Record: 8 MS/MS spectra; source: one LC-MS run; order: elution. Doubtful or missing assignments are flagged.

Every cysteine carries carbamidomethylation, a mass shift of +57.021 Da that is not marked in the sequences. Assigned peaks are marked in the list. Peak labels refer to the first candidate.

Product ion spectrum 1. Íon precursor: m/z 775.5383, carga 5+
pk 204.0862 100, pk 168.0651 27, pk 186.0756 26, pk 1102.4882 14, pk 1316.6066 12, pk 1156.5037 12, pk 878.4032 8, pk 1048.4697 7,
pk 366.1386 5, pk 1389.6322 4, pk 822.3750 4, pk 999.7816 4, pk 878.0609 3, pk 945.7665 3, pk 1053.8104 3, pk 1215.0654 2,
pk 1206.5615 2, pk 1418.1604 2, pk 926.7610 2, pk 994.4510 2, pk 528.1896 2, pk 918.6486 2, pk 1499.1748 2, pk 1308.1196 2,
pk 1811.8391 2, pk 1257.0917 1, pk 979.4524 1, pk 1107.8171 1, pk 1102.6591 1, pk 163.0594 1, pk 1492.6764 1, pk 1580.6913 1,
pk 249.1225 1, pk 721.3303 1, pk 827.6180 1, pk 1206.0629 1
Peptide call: none found

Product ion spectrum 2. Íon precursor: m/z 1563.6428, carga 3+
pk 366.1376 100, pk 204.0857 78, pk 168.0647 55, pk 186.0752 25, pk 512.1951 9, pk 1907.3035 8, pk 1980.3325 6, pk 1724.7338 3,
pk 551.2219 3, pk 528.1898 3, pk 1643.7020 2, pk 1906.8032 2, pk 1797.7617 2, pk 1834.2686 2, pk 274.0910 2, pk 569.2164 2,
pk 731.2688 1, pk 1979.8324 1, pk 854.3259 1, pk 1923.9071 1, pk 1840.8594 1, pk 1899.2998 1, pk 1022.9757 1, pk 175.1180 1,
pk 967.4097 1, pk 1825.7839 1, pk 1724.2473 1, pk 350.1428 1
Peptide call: no confident match

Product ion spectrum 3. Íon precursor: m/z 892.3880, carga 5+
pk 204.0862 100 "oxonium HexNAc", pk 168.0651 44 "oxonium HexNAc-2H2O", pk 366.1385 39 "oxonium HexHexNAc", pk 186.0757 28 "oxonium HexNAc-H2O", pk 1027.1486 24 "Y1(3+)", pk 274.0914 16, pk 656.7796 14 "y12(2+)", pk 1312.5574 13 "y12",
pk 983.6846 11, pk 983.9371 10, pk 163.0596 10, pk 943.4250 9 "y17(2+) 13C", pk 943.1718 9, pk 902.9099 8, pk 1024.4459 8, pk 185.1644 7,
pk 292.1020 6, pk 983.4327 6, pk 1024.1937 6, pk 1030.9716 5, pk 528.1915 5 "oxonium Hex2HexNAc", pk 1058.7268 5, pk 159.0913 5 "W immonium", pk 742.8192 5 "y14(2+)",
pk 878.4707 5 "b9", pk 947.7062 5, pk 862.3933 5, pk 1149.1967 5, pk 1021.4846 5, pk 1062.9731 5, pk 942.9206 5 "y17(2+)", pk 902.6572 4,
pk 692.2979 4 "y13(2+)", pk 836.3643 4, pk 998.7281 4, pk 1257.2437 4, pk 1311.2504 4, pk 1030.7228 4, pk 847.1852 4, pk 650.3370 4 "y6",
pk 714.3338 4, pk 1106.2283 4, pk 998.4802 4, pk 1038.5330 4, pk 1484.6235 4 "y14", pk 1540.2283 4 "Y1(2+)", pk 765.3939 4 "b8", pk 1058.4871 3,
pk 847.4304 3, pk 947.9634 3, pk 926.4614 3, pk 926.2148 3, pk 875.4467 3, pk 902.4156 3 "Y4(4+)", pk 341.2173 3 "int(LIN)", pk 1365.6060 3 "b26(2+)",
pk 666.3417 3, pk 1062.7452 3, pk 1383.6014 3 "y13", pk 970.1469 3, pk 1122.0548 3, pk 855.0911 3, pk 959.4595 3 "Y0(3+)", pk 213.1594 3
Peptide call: AEIHGGSLINLTWTAPGDDYDHGTAHK plus an N-glycan near 1582 Da; its composition is open (fairly high)

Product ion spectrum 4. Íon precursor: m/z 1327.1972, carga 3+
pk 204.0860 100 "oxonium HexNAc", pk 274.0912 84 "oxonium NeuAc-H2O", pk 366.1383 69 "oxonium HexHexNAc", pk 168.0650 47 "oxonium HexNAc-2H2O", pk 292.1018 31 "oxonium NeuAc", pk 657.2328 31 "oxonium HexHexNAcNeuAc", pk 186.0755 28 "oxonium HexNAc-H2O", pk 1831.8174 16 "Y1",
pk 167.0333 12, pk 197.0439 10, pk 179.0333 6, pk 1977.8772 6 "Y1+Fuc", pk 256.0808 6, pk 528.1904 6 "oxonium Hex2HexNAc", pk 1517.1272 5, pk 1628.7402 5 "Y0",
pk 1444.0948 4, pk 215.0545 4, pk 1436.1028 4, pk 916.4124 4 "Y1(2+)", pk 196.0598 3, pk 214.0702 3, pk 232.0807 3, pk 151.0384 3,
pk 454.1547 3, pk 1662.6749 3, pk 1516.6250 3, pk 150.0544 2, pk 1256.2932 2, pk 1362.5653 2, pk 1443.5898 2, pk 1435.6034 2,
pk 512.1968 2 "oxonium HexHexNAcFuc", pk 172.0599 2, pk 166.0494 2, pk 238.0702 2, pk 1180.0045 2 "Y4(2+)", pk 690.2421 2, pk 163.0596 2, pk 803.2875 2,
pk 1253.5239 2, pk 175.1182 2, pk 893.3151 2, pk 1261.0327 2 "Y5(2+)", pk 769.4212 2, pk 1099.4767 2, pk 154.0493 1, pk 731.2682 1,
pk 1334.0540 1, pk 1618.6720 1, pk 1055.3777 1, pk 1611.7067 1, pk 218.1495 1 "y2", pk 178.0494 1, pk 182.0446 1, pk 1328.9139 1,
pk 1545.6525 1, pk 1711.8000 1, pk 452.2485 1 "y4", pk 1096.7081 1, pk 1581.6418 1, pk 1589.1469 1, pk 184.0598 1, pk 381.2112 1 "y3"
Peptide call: VDLEDFEN(HexNAc4Hex5Fuc1NeuAc2)NTAYAK (fairly high)

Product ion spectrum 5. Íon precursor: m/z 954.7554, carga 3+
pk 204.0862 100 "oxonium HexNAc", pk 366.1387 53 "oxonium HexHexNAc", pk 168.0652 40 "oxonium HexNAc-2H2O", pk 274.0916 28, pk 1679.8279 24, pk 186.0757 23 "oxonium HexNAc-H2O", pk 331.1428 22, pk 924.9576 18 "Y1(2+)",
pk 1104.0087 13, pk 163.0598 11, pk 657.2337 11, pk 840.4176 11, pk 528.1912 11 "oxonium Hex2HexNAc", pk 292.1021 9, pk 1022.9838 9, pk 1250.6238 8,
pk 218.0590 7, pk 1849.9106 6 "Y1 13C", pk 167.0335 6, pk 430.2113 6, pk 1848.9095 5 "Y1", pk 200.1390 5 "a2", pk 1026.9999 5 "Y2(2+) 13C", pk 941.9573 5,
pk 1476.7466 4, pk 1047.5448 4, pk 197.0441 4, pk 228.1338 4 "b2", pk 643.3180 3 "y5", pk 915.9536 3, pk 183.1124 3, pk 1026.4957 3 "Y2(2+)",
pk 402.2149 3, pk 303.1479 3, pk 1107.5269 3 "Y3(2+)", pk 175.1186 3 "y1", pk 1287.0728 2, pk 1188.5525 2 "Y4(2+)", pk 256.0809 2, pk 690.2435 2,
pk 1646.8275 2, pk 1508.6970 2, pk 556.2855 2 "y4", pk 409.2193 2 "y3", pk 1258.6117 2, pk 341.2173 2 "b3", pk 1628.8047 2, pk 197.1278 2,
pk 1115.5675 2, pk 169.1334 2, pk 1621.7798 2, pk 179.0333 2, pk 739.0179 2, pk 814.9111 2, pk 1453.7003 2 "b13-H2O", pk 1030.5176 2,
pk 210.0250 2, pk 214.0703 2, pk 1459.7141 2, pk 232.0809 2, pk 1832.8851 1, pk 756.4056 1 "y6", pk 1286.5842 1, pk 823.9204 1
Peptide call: QVLSYGQNLSFSFR plus an N-glycan near 1216 Da; its composition is open (fairly high)

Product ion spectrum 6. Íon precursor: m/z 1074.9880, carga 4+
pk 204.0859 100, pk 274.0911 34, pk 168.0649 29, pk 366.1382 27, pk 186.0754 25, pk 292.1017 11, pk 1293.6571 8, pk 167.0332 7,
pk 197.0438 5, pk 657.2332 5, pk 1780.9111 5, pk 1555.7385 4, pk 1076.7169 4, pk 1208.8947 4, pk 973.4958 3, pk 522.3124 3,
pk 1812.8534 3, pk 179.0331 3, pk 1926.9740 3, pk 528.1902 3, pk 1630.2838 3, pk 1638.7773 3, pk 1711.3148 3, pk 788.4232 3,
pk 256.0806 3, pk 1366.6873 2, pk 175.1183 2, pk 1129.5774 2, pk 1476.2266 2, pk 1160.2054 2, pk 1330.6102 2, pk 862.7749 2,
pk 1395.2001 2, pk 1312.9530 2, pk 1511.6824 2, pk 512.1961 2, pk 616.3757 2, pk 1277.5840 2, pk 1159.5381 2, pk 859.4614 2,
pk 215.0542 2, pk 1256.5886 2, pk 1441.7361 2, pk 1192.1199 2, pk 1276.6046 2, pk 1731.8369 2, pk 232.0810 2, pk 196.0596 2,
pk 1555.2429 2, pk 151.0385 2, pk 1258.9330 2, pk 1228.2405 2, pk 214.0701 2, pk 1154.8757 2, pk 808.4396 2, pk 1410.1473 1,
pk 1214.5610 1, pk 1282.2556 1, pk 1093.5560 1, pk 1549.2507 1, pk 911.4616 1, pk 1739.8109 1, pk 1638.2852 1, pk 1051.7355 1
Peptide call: none found

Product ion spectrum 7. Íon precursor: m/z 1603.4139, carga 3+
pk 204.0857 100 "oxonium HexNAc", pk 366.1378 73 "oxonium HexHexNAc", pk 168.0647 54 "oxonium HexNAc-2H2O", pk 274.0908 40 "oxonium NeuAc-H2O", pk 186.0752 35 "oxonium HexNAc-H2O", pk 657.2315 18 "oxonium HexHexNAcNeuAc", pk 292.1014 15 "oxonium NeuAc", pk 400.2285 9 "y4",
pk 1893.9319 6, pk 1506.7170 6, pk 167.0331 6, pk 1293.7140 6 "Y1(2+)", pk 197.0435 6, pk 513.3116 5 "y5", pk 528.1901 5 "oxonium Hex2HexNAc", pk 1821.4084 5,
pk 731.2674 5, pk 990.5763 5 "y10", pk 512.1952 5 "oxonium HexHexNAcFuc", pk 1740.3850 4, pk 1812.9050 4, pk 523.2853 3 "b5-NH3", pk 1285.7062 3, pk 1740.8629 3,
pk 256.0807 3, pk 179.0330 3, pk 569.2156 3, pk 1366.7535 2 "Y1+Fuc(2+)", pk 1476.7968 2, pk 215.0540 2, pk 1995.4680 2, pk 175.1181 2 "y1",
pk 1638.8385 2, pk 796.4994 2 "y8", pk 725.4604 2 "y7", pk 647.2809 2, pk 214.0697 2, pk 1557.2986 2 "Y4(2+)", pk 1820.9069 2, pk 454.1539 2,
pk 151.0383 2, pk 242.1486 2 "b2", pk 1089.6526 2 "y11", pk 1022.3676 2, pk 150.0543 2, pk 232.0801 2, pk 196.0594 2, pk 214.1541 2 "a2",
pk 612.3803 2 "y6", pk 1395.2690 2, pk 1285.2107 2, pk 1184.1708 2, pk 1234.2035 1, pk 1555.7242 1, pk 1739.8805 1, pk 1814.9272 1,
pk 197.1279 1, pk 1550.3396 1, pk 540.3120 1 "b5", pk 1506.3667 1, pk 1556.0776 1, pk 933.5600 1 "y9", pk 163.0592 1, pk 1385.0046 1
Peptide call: QLINALQIN(HexNAc5Hex6Fuc1NeuAc1)NTAVGHALVLPAGR (fairly high)

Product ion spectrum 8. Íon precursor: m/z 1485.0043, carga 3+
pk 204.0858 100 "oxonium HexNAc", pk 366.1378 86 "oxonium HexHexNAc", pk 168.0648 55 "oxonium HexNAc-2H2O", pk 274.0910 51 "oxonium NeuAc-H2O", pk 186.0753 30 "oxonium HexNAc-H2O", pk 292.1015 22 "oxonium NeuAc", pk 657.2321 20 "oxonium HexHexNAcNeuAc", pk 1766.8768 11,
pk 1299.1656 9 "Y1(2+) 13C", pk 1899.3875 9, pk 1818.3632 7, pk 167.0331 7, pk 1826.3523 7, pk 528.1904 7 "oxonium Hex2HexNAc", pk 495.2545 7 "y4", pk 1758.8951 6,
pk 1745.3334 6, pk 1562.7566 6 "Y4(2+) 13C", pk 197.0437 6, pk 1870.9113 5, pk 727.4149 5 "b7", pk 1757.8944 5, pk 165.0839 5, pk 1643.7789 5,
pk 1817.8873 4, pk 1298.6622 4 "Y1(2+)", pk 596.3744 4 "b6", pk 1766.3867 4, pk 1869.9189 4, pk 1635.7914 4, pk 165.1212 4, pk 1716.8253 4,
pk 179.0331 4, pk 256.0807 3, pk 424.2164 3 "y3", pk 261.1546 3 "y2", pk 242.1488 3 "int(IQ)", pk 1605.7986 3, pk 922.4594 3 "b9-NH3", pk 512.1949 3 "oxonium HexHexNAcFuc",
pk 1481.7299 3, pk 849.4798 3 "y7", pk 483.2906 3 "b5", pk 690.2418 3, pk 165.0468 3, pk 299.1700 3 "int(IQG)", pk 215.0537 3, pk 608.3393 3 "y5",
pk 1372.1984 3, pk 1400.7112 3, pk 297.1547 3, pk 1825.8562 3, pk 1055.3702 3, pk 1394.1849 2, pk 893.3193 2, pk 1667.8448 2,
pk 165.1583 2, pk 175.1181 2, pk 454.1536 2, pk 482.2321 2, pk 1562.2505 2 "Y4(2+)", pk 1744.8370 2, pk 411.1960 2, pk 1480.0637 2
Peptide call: AIIQGLMPDQN(HexNAc4Hex5Fuc1NeuAc1)YTVQIIAYNK (fairly high)

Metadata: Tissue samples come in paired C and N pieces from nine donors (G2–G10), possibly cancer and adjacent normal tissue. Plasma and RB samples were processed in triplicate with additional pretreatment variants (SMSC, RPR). For digestion, trypsin was used. The method of fragmentation was HCD.